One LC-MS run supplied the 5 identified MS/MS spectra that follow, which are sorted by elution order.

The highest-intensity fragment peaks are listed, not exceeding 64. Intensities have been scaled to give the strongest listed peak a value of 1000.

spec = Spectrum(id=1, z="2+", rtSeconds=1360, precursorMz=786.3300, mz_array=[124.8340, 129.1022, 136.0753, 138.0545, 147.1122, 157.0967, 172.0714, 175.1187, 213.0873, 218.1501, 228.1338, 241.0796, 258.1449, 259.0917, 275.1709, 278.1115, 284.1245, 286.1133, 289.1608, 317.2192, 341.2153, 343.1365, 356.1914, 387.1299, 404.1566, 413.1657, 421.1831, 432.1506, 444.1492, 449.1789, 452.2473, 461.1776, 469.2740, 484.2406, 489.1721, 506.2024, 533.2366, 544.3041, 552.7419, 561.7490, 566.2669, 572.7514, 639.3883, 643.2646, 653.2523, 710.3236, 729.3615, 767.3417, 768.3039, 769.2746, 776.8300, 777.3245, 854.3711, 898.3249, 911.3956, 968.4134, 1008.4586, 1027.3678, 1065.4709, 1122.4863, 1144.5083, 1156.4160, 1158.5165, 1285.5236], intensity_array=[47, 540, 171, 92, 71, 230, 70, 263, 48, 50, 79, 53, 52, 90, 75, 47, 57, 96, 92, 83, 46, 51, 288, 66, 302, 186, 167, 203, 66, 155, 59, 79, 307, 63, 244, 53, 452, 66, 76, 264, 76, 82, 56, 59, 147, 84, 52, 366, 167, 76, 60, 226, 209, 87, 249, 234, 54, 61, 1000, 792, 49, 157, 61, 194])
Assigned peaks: 175.1187 is y1 +R | 289.1608 is y3 +GG | 566.2669 is y6 +GGY | 710.3236 is y8 +GS | 767.3417 is y9 +G | 854.3711 is y10 +S | 911.3956 is y11 +G | 968.4134 is y12 +G | 1065.4709 is y13 +P | 533.2366 is y13(2+) | 1122.4863 is y14 +G | 561.7490 is y14(2+) | 172.0714 is b3 +GGG | 286.1133 is b4 +N | 449.1789 is b5 +Y | 506.2024 is b6 +G | 552.7419 is y14-H2O(2+) | 432.1506 is b5-NH3 | 489.1721 is b6-NH3 | 421.1831 is a5 | 776.8300 is precursor-H2O(2+) | 777.3245 is precursor-NH3(2+) | 278.1115 is int. NY | 136.0753 is Y immonium
Ranking:
1. GGGNYGPGGSGGSGGYGGR selected as M+1 (90%)
PTMs: none | Bonds covered: 12 of 18 | Observed mass: 1570.645 Da (M+1 peak) | Order not shown by the fragments: G12-S13, G14-Y16

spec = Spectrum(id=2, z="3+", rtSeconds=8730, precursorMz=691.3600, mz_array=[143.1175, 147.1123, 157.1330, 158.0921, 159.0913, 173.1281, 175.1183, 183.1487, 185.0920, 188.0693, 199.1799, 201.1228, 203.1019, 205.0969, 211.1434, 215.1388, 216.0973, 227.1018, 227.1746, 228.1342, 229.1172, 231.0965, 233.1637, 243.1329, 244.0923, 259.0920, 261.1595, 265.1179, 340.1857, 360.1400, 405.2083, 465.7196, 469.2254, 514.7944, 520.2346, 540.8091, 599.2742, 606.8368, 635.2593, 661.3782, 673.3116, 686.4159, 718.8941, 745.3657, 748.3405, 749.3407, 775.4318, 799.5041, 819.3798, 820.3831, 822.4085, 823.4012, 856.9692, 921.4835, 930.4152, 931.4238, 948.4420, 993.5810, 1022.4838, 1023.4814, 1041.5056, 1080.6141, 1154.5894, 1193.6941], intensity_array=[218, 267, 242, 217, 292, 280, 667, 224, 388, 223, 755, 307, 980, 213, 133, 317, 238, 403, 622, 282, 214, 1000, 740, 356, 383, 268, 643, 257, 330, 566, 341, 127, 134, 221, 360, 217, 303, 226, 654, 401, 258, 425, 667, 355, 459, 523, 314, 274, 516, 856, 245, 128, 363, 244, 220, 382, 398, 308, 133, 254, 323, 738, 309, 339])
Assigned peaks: 175.1183 is y1 +R | 686.4159 is y6 | 799.5041 is y7 +L | 993.5810 is y9 +GH | 1080.6141 is y10 +S | 540.8091 is y10(2+) | 1193.6941 is y11 +L | 661.3782 is y13(2+) +GA | 718.8941 is y14(2+) +D | 775.4318 is y15(2+) +I | 856.9692 is y16(2+) +Y | 921.4835 is y17(2+) +E | 231.0965 is b2 +TE | 360.1400 is b3 +E | 158.0921 is y1-NH3 | 203.1019 is a2 | 244.0923 is int. DGA
Ranking:
1. TEEYIDGALSGHLGEVLIR (99%)
PTMs: none | Precursor error: -0.2 ppm | Bonds covered: 11 of 18 | Observed mass: 2071.058 Da | Order not shown by the fragments: T1-E2, G7-A8, G11-H12, G14-I18

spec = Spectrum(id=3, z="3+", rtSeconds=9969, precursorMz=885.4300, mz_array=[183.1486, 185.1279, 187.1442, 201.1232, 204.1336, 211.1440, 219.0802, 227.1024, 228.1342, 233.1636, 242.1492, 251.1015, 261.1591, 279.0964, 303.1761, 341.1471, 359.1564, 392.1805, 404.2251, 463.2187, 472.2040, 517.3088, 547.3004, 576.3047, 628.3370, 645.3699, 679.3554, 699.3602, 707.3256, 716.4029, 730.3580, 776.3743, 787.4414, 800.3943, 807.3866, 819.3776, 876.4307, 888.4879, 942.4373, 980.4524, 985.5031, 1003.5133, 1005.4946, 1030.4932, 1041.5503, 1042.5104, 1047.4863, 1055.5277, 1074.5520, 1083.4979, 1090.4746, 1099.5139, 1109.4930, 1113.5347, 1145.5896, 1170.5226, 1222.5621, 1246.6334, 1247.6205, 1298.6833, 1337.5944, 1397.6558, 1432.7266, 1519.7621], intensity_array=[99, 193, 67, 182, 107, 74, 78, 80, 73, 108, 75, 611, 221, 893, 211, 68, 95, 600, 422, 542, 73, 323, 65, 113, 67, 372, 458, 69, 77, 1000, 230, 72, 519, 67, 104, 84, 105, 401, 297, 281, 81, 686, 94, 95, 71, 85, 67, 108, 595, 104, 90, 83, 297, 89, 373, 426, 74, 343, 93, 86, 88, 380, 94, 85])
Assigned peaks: 303.1761 is y2 +QR | 404.2251 is y3 +T | 517.3088 is y4 +I | 645.3699 is y5 +Q | 716.4029 is y6 +A | 787.4414 is y7 +A | 888.4879 is y8 +T | 1003.5133 is y9 +D | 1074.5520 is y10 +A | 1145.5896 is y11 +A | 1246.6334 is y12 +T | 1432.7266 is y13 +W | 1519.7621 is y14 +S | 279.0964 is b2 +DY | 392.1805 is b3 +I | 463.2187 is b4 +A | 576.3047 is b5 +L | 819.3776 is b7 +NE | 1047.4863 is b9 +DL | 628.3370 is y5-NH3 | 985.5031 is y9-H2O | 251.1015 is a2 | 185.1279 is int. IA | 201.1232 is int. LS | 228.1342 is int. LN | 242.1492 is int. QI | 359.1564 is int. TAAD | 472.2040 is int. LNED
Ranking:
1. DYIALNEDLSSWTAADTAAQITQR selected as M+1 (90%)
PTMs: none | Bonds covered: 19 of 23 | Observed mass: 2653.268 Da (M+1 peak) | Order not shown by the fragments: D1-Y2, N6-E7, D8-L9, Q23-R24

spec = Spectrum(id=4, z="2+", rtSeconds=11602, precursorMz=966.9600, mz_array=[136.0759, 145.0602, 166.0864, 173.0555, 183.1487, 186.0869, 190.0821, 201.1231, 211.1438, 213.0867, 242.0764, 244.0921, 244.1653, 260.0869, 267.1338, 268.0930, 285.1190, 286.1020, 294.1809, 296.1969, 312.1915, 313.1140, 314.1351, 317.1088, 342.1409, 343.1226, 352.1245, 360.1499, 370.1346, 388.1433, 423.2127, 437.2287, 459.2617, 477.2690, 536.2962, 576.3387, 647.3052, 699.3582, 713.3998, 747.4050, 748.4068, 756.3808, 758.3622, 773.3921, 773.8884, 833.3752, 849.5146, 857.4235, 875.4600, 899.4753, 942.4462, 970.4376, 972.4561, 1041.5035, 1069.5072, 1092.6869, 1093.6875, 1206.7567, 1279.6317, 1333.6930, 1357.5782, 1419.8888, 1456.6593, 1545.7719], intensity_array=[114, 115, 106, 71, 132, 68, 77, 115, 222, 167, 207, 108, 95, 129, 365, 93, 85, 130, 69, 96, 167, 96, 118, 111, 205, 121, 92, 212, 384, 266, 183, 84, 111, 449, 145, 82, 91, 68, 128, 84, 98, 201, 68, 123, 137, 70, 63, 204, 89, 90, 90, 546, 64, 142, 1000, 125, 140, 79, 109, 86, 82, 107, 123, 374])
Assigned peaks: 166.0864 is y1 +F | 267.1338 is y2 +T | 477.2690 is y4 +PL | 576.3387 is y5 +V | 713.3998 is y6 +H | 899.4753 is y7 +W | 1333.6930 is y11 | 1545.7719 is y13 +PD | 773.3921 is y13(2+) | 145.0602 is b2 +GS | 260.0869 is b3 +D | 317.1088 is b4 +G | 388.1433 is b5 +A | 1357.5782 is b13 | 1456.6593 is b14 +V | 459.2617 is y4-H2O | 242.0764 is b3-H2O | 370.1346 is b5-H2O | 360.1499 is a5 | 244.0921 is int. DGA | 294.1809 is int. PLT-H2O | 312.1915 is int. PLT | 314.1351 is int. PDT | 423.2127 is int. WHV | 437.2287 is int. LWH | 536.2962 is int. LWHV | 647.3052 is int. PDTGYL | 136.0759 is Y immonium | 773.8884 is y13(2+) 13C
Ranking:
1. GSDGAPDTGYLWHVPLTF (99%)
PTMs: none | Precursor error: +0.0 ppm | Bonds covered: 11 of 17 | Observed mass: 1931.905 Da | Order not shown by the fragments: G1-S2, P6-D7, T8-L11, P15-L16

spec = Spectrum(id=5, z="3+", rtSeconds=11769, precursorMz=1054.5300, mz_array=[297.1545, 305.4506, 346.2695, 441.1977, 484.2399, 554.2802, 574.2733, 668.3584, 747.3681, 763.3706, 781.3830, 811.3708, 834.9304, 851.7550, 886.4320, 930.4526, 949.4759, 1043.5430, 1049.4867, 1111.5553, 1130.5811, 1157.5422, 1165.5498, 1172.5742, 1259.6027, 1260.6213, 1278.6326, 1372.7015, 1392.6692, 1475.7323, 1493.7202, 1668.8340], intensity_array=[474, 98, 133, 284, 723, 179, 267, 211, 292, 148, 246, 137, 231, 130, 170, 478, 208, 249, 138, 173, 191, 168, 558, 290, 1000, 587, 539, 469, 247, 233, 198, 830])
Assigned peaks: 484.2399 is y4 | 668.3584 is y6 +AI | 930.4526 is y8 +FD | 1043.5430 is y9 +L | 1172.5742 is y10 +E | 1259.6027 is y11 +S | 1372.7015 is y12 +I | 1668.8340 is y15 +PAQ | 834.9304 is y15(2+) | 297.1545 is b6(2+) | 781.3830 is b8 +ST | 949.4759 is b10 +PA | 1165.5498 is b12 +SE | 1278.6326 is b13 +I | 1392.6692 is b14 +N | 1493.7202 is b15 +T | 747.3681 is b15(2+) | 763.3706 is b8-H2O | 574.2733 is b12-H2O(2+) | 1260.6213 is b13-H2O | 1475.7323 is b15-H2O | 886.4320 is b18-H2O(2+)
Ranking:
1. ASSHPLSTPASEINTPAQISELFDAISYSK (90%)
PTMs: none | Precursor error: +3.7 ppm | Bonds covered: 14 of 29 | Observed mass: 3160.568 Da | Order not shown by the fragments: A1-L6, S7-T8, P9-A10, S11-E12, P16-Q18, F23-D24, A25-I26, S27-K30

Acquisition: The sample comes from Homo sapiens. MS/MS fragmentation: HCD.